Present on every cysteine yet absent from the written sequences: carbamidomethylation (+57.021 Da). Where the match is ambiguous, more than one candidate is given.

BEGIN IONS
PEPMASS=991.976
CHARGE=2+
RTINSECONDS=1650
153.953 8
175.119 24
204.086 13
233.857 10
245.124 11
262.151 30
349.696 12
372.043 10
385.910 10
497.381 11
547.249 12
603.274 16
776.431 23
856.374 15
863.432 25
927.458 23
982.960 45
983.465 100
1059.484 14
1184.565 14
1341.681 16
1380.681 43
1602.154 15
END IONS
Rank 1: EETSRPVSQLSQYSESR
Match confidence: good
Chemical formula: C81H131N25O33; Cleavages seen: 6 of 16; Order not shown by the fragments: E2-R5, P6-V7, S8-L10, S11-E15
Marked peaks:
m/z 175.119: y1
m/z 245.124: y2-NH3
m/z 262.151: y2
m/z 603.274: b5
m/z 856.374: y7
m/z 927.458: y16²⁺
m/z 982.960: precursor-H2O²⁺
m/z 983.465: precursor-NH3²⁺
m/z 1184.565: y10
m/z 1380.681: y12

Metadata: Proteolysis: trypsin. Precursor fragmentation: HCD.